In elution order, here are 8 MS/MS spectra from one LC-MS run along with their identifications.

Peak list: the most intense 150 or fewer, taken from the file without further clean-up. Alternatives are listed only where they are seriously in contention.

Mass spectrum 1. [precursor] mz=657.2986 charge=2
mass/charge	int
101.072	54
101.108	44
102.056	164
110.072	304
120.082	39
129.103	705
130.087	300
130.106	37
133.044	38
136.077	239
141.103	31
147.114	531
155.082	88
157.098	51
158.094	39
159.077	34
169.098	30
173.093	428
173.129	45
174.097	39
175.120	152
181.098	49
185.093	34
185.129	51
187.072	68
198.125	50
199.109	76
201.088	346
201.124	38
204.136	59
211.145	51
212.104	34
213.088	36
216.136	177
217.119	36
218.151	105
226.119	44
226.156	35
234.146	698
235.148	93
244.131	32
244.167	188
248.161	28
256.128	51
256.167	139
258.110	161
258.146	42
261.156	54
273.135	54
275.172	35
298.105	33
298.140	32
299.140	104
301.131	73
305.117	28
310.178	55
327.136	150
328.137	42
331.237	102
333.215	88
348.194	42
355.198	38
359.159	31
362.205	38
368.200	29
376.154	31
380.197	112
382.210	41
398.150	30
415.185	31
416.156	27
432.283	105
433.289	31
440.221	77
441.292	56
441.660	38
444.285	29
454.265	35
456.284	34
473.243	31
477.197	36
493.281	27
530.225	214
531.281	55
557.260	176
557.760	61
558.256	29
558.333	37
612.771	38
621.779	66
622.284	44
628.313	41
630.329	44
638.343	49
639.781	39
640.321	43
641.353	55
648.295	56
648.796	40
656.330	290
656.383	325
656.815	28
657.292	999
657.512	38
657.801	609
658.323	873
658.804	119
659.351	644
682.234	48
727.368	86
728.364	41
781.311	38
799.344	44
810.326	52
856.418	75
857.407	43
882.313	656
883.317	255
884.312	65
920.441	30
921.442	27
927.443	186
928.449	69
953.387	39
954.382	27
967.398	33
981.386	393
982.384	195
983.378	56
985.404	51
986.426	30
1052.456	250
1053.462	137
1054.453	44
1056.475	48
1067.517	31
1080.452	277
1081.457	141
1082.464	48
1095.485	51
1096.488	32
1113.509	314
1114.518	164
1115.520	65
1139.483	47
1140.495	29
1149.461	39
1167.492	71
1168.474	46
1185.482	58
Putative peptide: AEGEAESADVVSK with a sodium ion in place of a proton (+21.982 Da) (unlocalised)
Est. probability: 0.90
Fragment assignments:
mz,ion
101.108,K immonium
102.056,E immonium
129.103,y1-H2O
130.087,y1-NH3
130.106,y1-H2O iso1
147.114,y1
159.077,internal SA
173.093,a2
174.097,a2 iso1
187.072,internal EG
201.088,b2
216.136,y2-H2O
217.119,y2-NH3
234.146,y2
235.148,y2 iso1
258.110,b3
333.215,y3
359.159,internal AESA
432.283,y4
433.289,y4 iso1
557.260,y11++
557.760,y11++ iso1
612.771,y12-H2O++
621.779,y12++
622.284,y12++ iso1
648.295,p-H2O++
648.796,p-H2O++ iso1
727.368,y7
882.313,b9
883.317,b9 iso1
884.312,b9 iso2
927.443,y9
928.449,y9 iso1
953.387,a10
954.382,a10 iso1
981.386,b10
982.384,b10 iso1
1052.456,a11
1053.462,a11 iso1
1080.452,b11
1081.457,b11 iso1
1082.464,b11 iso2
1113.509,y11
1114.518,y11 iso1
1115.520,y11 iso2
1139.483,a12
1140.495,a12 iso1
1149.461,b12-H2O
1167.492,b12

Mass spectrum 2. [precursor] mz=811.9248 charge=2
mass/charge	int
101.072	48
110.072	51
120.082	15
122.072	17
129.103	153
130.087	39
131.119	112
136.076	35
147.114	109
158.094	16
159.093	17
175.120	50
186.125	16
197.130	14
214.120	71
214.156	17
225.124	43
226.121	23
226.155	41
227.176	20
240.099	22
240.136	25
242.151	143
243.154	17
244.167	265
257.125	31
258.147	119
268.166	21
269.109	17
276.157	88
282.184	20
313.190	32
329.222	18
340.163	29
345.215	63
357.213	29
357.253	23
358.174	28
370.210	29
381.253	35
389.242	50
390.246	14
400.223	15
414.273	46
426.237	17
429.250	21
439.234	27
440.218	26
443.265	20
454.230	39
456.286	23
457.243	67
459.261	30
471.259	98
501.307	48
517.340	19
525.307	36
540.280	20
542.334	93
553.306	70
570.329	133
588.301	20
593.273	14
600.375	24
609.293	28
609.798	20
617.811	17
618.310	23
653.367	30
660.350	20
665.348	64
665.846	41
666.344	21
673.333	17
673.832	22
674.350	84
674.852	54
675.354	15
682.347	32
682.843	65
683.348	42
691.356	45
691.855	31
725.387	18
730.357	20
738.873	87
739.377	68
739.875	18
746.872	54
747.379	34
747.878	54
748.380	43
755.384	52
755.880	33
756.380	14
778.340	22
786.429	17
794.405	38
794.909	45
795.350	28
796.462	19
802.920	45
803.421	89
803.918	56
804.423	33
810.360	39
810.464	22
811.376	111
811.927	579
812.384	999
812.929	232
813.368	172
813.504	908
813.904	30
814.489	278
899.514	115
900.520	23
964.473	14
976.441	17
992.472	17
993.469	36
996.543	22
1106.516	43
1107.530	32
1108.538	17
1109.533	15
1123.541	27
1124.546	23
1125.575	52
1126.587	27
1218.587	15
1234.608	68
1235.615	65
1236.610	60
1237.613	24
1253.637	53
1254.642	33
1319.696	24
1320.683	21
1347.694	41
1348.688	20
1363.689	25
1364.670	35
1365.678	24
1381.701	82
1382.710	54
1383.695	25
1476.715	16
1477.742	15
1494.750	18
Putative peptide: LQQQEETINKLEK + a sodium ion in place of a proton (+21.982 Da) (site open)
Est. probability: 0.90
Protein match: ATPase inhibitor, mitochondrial (CAALFM_C104360CA, A0A1D8PD97); Position in protein: 62-74; Taxon: Candida albicans
Fragment assignments:
mz,ion
101.072,Q immonium
129.103,y1-H2O
130.087,y1-NH3
147.114,y1
214.156,a2
225.124,b2-NH3
242.151,b2
243.154,b2 iso1
258.147,y2-H2O
276.157,y2
370.210,b3
389.242,y3
390.246,y3 iso1
517.340,y4
609.293,b10-NH3++
609.798,b10-NH3++ iso1
617.811,b10++
618.310,b10++ iso1
665.348,b11-H2O++
665.846,b11-H2O++ iso1
666.344,b11-H2O++ iso2
674.350,b11++
674.852,b11++ iso1
675.354,b11++ iso2
682.347,y11-H2O++
682.843,y11-NH3++
683.348,y11-NH3++ iso1
691.356,y11++
691.855,y11++ iso1
730.357,b12-NH3++
738.873,b12++
739.377,b12++ iso1
739.875,b12++ iso2
746.872,y12-NH3++
747.379,y12-NH3++ iso1
747.878,y12-NH3++ iso2
748.380,y12-NH3++ iso3
755.384,y12++
755.880,y12++ iso1
756.380,y12++ iso2
778.340,b6
802.920,p-H2O++
811.927,p++
964.473,a8
992.472,b8
1106.516,b9
1107.530,b9 iso1
1108.538,b9 iso2
1109.533,b9 iso3
1125.575,y9
1126.587,y9 iso1
1234.608,b10
1235.615,b10 iso1
1236.610,b10 iso2
1237.613,b10 iso3
1253.637,y10
1254.642,y10 iso1
1319.696,a11
1347.694,b11
1348.688,b11 iso1
1363.689,y11-H2O
1364.670,y11-NH3
1365.678,y11-NH3 iso1
1381.701,y11
1382.710,y11 iso1

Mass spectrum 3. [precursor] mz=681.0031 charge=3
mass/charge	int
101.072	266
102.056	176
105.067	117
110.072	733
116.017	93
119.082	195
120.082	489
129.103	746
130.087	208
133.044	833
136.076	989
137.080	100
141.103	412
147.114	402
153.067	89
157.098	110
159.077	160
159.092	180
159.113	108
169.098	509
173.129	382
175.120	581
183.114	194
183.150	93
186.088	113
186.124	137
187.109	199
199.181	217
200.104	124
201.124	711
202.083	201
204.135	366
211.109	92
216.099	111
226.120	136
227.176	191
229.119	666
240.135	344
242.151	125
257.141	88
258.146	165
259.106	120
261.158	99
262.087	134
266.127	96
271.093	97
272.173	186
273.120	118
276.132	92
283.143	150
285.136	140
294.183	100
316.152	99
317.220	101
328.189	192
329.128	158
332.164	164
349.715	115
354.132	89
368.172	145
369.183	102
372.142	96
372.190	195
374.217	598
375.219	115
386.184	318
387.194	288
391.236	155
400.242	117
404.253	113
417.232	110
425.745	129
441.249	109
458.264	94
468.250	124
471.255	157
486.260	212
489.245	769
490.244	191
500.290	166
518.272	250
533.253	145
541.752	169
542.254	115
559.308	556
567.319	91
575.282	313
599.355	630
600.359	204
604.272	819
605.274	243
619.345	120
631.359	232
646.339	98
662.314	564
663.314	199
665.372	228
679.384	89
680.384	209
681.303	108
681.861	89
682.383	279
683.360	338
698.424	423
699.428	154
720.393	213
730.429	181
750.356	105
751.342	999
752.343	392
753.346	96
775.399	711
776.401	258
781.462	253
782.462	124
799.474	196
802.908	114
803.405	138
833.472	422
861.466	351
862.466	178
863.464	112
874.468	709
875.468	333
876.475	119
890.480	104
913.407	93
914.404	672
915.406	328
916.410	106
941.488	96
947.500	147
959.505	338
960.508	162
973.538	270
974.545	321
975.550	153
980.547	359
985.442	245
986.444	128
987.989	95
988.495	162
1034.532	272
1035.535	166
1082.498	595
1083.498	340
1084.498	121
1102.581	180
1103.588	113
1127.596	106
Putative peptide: KVNSAVVTC[Carbamidomethyl]PAYFN[Deamidated]DAQR
Est. probability: 0.99
PTMs: carbamidomethylation on C9 and deamidation on N14; Monoisotopic mass: 2039.9735 Da; Share of listed intensity explained: 40%; Bonds covered: 12 of 17; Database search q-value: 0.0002; Protein match: Heat shock protein SSC1, mitochondrial (SSC1, P83784); Position in protein: 163-180; Taxon: Candida albicans
Fragment assignments:
mz,ion
101.072,Q immonium
120.082,F immonium
133.044,C(cam) immonium
136.076,Y immonium
137.080,Y immonium iso1
175.120,y1
240.135,internal SAV-H2O
258.146,internal SAV
273.120,internal NSA
329.128,internal C[Carbamidomethyl]PA
332.164,internal PAY
349.715,b7++
372.190,internal VNSA
374.217,y3
375.219,y3 iso1
391.236,b8-H2O++
400.242,b8++
471.255,b9-H2O++
489.245,y4
490.244,y4 iso1
500.290,b5
541.752,y9++
542.254,y9++ iso1
599.355,b6
600.359,b6 iso1
604.272,y5
605.274,y5 iso1
698.424,b7
699.428,b7 iso1
751.342,y6
752.343,y6 iso1
753.346,y6 iso2
781.462,b8-H2O
782.462,b8-H2O iso1
799.474,b8
914.404,y7
915.406,y7 iso1
916.410,y7 iso2
941.488,b9-H2O
959.505,b9
960.508,b9 iso1
985.442,y8
986.444,y8 iso1
1082.498,y9
1083.498,y9 iso1
1084.498,y9 iso2
1127.596,b11

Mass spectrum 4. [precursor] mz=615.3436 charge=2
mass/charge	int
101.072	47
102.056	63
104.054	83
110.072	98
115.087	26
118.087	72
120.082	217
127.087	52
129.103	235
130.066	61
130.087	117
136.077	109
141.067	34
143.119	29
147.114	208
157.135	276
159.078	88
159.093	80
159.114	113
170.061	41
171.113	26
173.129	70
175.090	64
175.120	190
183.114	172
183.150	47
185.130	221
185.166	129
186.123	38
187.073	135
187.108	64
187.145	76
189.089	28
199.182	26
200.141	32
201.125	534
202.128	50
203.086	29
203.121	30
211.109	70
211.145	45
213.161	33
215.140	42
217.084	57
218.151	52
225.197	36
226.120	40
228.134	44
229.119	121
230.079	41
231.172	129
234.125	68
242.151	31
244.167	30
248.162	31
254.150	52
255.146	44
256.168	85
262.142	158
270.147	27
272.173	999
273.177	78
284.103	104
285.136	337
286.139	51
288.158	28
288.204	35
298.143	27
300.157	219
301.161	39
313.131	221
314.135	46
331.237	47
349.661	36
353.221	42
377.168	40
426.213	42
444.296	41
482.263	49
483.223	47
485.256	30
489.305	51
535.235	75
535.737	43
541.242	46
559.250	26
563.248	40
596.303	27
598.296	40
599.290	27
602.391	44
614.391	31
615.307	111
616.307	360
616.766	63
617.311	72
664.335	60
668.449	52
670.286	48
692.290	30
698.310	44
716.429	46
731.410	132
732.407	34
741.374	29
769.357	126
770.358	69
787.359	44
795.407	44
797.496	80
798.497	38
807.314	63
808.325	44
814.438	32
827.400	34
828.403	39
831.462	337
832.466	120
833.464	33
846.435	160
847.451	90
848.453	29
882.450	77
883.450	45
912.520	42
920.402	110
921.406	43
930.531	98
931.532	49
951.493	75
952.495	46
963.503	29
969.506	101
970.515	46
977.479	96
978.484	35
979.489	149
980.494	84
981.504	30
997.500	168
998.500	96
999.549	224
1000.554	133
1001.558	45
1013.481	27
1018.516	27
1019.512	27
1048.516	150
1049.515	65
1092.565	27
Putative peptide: ADLVN[Deamidated]NLGTIAK
Est. probability: 0.90
Lower-ranked matches: ADLVNN[Deamidated]LGTIAK, probability 0.05
Same sequence; the site is what is uncertain.
PTMs: deamidation on N5; Monoisotopic mass: 1228.6663 Da; Share of listed intensity explained: 20%; Bonds covered: 9 of 11; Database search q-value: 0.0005; Protein match: Heat shock protein 90 homolog (HSP90, P46598); Position in protein: 90-101; Taxon: Candida albicans
Fragment assignments, assuming the first:
mz,ion
129.103,y1-H2O
130.087,y1-NH3
147.114,y1
159.078,a2
187.073,b2
200.141,y2-H2O
201.125,y2-NH3
202.128,y2-NH3 iso1
218.151,y2
300.157,b3
301.161,b3 iso1
331.237,y3
489.305,y5
602.391,y6
716.429,y7
814.438,y8-NH3
831.462,y8
832.466,y8 iso1
833.464,y8 iso2
912.520,y9-H2O
930.531,y9
931.532,y9 iso1

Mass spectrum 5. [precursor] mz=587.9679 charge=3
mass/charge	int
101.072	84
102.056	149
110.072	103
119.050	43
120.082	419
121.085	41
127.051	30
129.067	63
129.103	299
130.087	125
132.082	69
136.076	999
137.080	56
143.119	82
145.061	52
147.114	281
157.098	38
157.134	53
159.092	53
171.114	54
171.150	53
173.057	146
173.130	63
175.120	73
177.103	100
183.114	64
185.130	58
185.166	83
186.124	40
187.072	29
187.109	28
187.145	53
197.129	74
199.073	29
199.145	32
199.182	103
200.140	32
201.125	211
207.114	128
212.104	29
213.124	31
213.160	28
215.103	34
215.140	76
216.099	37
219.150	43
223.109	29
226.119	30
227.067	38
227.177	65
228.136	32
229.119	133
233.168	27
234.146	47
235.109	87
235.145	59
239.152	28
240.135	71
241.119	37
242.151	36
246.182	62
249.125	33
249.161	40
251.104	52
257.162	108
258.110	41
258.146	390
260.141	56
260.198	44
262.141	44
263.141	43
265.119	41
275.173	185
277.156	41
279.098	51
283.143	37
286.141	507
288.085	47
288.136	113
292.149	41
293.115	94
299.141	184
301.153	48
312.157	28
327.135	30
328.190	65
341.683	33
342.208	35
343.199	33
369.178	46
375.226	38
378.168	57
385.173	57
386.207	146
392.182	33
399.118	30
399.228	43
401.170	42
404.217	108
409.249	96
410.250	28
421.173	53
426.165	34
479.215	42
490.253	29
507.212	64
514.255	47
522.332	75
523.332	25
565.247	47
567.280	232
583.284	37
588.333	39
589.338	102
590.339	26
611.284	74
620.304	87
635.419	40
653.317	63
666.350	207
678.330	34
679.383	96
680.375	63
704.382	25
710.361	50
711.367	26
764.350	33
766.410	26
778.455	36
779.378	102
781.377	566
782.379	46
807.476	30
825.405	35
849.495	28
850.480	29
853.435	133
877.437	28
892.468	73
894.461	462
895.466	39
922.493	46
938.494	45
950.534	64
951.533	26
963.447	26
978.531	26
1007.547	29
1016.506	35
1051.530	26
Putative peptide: GKDYFVEDGDIIYVK isolated at M+1
Est. probability: 0.98
PTMs: none; Monoisotopic mass: 1759.8669 Da; Share of listed intensity explained: 31%; Bonds covered: 11 of 14; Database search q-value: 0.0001; Protein match: Obg-like ATPase 1 (YBN5, A0A1D8PDE8); Position in protein: 375-389; Taxon: Candida albicans
Fragment assignments:
mz,ion
102.056,E immonium
120.082,F immonium
121.085,F immonium iso1
129.103,y1-H2O
130.087,y1-NH3
136.076,Y immonium
137.080,Y immonium iso1
147.114,y1
186.124,b2
246.182,y2
283.143,b3-H2O
286.141,internal GDI
288.085,internal DGD
301.153,b3
399.228,internal GDII
401.170,internal VEDG
409.249,y3
410.250,y3 iso1
426.165,internal DYF
522.332,y4
523.332,y4 iso1
611.284,b5
635.419,y5
710.361,b6
711.367,b6 iso1
779.378,y13-H2O++
807.476,y7
922.493,y8
1051.530,y9

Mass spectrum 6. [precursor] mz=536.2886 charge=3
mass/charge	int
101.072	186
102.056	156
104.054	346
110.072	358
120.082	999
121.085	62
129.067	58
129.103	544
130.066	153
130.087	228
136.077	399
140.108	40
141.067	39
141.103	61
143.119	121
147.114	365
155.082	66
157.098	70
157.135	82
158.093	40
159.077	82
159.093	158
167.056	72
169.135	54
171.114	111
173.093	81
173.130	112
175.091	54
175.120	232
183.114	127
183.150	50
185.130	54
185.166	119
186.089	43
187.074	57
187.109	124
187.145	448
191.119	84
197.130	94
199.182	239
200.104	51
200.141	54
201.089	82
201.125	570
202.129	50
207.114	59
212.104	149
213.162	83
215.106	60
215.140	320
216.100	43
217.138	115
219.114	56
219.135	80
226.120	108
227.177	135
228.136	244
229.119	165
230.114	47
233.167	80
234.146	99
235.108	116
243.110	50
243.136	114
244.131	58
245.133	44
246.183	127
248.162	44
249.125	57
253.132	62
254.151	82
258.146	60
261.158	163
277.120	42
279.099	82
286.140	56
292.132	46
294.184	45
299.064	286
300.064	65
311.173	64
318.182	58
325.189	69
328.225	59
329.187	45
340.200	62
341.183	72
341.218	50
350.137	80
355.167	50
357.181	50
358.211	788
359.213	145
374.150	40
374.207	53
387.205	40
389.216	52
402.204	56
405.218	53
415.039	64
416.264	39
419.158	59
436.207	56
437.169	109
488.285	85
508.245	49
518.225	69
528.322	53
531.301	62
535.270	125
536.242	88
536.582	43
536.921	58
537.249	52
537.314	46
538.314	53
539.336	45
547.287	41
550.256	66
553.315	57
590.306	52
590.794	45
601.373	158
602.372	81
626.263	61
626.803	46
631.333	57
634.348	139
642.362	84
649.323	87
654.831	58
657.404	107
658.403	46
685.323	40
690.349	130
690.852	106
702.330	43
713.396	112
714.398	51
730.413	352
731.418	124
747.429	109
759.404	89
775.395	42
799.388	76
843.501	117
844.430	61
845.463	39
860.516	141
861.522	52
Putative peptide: ISAYDVIMANGIPNK isolated at M+1
Est. probability: 0.99
PTMs: none; Monoisotopic mass: 1604.8232 Da; Share of listed intensity explained: 29%; Bonds covered: 10 of 14; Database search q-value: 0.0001
Fragment assignments:
mz,ion
104.054,M immonium
129.103,y1-H2O
130.087,y1-NH3
136.077,Y immonium
147.114,y1
173.130,a2
183.114,b2-H2O
201.125,b2
202.129,b2 iso1
243.110,internal ANG
244.131,y2-NH3
254.151,b3-H2O
261.158,y2
325.189,internal IPN
340.200,y3-H2O
341.183,y3-NH3
350.137,internal AYD
358.211,y3
359.213,y3 iso1
374.150,internal MANG
437.169,internal SAYD
528.322,y5
550.256,b5
642.362,y6
649.323,b6
713.396,y7
714.398,y7 iso1
844.430,y8

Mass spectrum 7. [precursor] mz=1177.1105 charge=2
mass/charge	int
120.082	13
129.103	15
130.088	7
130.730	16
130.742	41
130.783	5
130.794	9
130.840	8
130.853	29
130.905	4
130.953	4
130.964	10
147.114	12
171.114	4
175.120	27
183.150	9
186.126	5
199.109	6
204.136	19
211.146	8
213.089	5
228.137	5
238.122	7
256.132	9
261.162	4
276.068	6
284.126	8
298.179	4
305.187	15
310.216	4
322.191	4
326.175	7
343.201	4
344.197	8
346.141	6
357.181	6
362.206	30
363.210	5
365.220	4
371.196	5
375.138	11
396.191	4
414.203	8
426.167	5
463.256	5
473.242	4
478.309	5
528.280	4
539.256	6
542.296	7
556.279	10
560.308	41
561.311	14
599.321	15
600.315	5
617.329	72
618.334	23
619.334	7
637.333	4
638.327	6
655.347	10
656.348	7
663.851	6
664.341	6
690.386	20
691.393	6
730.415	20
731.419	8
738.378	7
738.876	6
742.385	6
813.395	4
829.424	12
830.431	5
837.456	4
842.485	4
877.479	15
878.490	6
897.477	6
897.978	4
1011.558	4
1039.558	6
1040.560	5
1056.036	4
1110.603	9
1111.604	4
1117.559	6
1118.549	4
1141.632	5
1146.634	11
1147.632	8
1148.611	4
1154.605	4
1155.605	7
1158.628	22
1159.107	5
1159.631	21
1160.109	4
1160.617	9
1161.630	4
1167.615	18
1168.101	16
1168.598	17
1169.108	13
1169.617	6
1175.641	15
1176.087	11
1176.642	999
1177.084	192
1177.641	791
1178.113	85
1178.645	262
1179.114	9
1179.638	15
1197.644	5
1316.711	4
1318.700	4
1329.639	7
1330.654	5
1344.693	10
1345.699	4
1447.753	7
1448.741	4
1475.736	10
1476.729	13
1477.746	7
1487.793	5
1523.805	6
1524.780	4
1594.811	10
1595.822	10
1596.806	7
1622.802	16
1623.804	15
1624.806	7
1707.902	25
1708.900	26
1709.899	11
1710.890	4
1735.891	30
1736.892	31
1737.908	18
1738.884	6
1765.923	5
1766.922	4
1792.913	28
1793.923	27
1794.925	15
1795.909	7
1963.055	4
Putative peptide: AGLTSENRPIASFMFLGPTGTGK isolated at M+1
Est. probability: 0.99
PTMs: none; Monoisotopic mass: 2351.1944 Da; Share of listed intensity explained: 24%; Bonds covered: 17 of 22; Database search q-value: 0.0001; Protein match: Heat shock protein 78, mitochondrial (HSP78, Q96UX5); Position in protein: 518-540; Taxon: Candida albicans
Fragment assignments:
mz,ion
120.082,F immonium
129.103,y1-H2O
130.088,y1-NH3
147.114,y1
171.114,internal GL
183.150,internal PI-CO
186.126,y2-H2O
199.109,internal PT
204.136,y2
211.146,internal PI
238.122,internal GPT-H2O
256.132,internal GPT
261.162,internal FL
305.187,y3
343.201,b4
344.197,y4-H2O
357.181,internal PTGT
362.206,y4
363.210,y4 iso1
414.203,internal PTGTG
463.256,y5
542.296,y6-H2O
560.308,y6
561.311,y6 iso1
599.321,b12++
617.329,y7
618.334,y7 iso1
619.334,y7 iso2
663.851,b13-H2O++
664.341,b13-NH3++
730.415,y8
731.419,y8 iso1
738.378,b14++
738.876,b14++ iso1
829.424,b8
830.431,b8 iso1
877.479,y9
897.477,y17++
897.978,y17++ iso1
1011.558,a10
1039.558,b10
1040.560,b10 iso1
1056.036,y20++
1110.603,b11
1111.604,b11 iso1
1155.605,y11
1167.615,p-H2O++
1168.101,p-NH3++
1168.598,p-NH3++ iso1
1169.108,p-NH3++ iso2
1169.617,p-NH3++ iso3
1197.644,b12
1316.711,a13
1344.693,b13
1345.699,b13 iso1
1447.753,a14
1475.736,b14
1476.729,b14 iso1
1523.805,y15
1594.811,a15
1595.822,a15 iso1
1622.802,b15
1623.804,b15 iso1
1624.806,b15 iso2
1707.902,a16
1708.900,a16 iso1
1709.899,a16 iso2
1710.890,a16 iso3
1735.891,b16
1736.892,b16 iso1
1737.908,b16 iso2
1792.913,b17
1793.923,b17 iso1
1794.925,b17 iso2

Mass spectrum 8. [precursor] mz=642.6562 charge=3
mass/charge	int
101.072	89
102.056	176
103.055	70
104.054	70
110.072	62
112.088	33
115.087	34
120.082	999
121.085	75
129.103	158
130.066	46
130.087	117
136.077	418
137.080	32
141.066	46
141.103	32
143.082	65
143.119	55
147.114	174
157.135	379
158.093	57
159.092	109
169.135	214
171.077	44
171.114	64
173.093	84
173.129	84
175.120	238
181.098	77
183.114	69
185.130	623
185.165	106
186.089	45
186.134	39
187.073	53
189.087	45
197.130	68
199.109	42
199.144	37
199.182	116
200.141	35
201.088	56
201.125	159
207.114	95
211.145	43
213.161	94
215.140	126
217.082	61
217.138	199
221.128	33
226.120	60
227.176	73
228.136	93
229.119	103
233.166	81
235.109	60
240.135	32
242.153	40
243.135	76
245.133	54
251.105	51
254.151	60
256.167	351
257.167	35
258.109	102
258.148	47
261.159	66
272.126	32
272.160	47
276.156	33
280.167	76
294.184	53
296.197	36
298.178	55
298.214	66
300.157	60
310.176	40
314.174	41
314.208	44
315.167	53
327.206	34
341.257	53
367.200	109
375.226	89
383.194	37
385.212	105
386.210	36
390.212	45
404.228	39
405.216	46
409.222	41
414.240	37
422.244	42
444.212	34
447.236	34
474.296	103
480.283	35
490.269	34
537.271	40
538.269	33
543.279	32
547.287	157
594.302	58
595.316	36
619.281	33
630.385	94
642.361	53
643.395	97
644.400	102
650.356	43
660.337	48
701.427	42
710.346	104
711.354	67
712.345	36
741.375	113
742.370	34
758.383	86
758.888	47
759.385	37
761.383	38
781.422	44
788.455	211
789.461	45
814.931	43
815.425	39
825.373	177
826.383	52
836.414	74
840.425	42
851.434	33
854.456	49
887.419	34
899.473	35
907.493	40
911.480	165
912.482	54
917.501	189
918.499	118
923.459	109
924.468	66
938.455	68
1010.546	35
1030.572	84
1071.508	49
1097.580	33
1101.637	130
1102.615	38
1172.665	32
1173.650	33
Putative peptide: VLAEQGGANFLDYGSIDR isolated at M+1
Est. probability: 0.90
PTMs: none; Monoisotopic mass: 1923.9327 Da; Share of listed intensity explained: 25%; Bonds covered: 8 of 17; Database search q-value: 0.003; Protein match: Elongation factor Tu (TUF1, Q5ABC3); Position in protein: 59-76; Taxon: Candida albicans
Fragment assignments:
mz,ion
101.072,Q immonium
102.056,E immonium
112.088,R-NH3 immonium
120.082,F immonium
121.085,F immonium iso1
136.077,Y immonium
137.080,Y immonium iso1
158.093,y1-NH3
175.120,y1
185.165,a2
186.089,internal GGA
213.161,b2
240.135,internal GSI-H2O
258.148,internal GSI
314.174,internal LAE
386.210,y3-NH3
490.269,y4
547.287,y5
710.346,y6
711.354,y6 iso1
825.373,y7
826.383,y7 iso1
840.425,b9
938.455,y8

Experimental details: Sample source (organism): Candida albicans. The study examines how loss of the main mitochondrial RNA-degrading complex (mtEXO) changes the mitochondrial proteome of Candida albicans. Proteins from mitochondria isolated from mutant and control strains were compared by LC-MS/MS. Protease for the digest: trypsin. Instrument: LTQ Orbitrap Elite; fragmentation: HCD.